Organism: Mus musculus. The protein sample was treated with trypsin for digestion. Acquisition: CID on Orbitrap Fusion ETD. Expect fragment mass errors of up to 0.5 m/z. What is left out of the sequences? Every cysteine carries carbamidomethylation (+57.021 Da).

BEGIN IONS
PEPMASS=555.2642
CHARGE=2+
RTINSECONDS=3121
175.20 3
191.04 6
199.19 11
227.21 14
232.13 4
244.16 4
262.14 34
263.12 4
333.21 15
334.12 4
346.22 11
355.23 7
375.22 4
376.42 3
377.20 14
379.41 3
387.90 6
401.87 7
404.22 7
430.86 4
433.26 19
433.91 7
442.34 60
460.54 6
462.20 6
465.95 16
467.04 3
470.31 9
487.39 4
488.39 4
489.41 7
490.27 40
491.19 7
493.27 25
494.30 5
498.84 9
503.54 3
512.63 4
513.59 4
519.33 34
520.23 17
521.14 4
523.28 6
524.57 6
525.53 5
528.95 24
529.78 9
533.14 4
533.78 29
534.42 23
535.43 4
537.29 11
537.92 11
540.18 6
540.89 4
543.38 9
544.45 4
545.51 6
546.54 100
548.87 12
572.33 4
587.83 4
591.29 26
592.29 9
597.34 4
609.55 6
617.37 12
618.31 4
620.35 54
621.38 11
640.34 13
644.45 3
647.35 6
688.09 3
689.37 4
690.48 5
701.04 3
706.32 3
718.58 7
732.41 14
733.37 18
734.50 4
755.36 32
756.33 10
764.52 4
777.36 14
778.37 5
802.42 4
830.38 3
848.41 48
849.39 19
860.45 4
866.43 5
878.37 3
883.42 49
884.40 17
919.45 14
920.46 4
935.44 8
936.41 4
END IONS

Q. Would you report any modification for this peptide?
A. Reportable modification: yes; carbamylation on the N-terminus.

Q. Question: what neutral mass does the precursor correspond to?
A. The m/z less the proton mass (1.00728), all multiplied by 2, is 1108.514 Da.

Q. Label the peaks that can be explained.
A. 546.54 precursor-H2O^2+; 620.35 y6; 848.41 y8; 490.27 b4; 262.14 y2 or b2; 519.33 y5; 591.29 b5; 849.39 y8 isotope; 733.37 y7; 333.21 y3; 777.36 b7; 919.45 y9; 377.20 b3; 621.38 y6 isotope; 592.29 b5 isotope; 935.44 b9; 491.19 b4 isotope; 404.22 y4; 462.20 a4; 191.04 b1; 778.37 b7 isotope; 734.50 y7 isotope; 936.41 b9 isotope; 920.46 y9 isotope; 706.32 b6; 175.20 y1

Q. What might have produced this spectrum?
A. (+43.01)-FADLTDAASR
Conf.: 0.90